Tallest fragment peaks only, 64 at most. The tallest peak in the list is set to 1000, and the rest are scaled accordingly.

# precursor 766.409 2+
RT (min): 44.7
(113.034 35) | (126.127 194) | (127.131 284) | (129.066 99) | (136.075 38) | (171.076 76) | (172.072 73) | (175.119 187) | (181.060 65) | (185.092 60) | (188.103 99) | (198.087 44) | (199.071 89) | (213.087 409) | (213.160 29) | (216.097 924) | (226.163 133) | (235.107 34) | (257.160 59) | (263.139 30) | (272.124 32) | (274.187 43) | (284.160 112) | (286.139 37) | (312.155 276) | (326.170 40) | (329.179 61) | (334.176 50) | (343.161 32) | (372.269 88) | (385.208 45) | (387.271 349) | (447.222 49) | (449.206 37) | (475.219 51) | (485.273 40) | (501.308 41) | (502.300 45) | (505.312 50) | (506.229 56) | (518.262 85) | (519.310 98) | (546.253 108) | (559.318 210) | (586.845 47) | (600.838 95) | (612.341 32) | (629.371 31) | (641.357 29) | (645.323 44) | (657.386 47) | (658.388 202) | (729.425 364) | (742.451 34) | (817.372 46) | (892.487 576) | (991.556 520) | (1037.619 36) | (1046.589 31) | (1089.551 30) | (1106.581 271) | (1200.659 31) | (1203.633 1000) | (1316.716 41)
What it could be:
#1 TNLPDVYAVGDIVR	0.99
Modified residues: none; Chemical formula: C68H110N18O22; Calculated monoisotopic mass: 1530.8042 Da; Explained intensity: 77%; Cleavages seen: 12 of 13; Organism: Actinosynnema pretiosum; Precursor neutral mass: 1530.803 Da
Matched peaks: imm. Y at 136.075; y1 at 175.119; internal PD-CO at 185.092; a2 at 188.103; b2-H2O at 198.087; b2-NH3 at 199.071; internal PD at 213.087; internal IV at 213.160; b2 at 216.097; internal YA at 235.107; y2-NH3 at 257.160; internal VY at 263.139; internal VGD at 272.124; y2 at 274.187; internal GDI at 286.139; b3-NH3 at 312.155; internal LPD at 326.170; b3 at 329.179; internal VYA at 334.176; internal AVGD at 343.161; internal VGDI at 385.208; y3 at 387.271; internal DVYA at 449.206; internal PDVY at 475.219; y4-NH3 at 485.273; y4 at 502.300; internal PDVYA at 546.253; y5 at 559.318; y6-NH3 at 641.357; internal PDVYAV at 645.323; y6 at 658.388; y7 at 729.425; y8 at 892.487; y9 at 991.556; y10-NH3 at 1089.551; y10 at 1106.581; y11 at 1203.633; y12 at 1316.716

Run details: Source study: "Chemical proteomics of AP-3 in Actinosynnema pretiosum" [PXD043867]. The sample is from Actinosynnema pretiosum. Sample conditions: strain: ATCC 31280; material: mycelium cell lysate; genotype: wild type; extract: photoaffinity probe pull-down, streptavidin enrichment; tmt mix: dead-YNE control probe (126) and QG-YNE AP-3 probe (127). For digestion, trypsin was used. Acquisition: HCD on Orbitrap Fusion Lumos.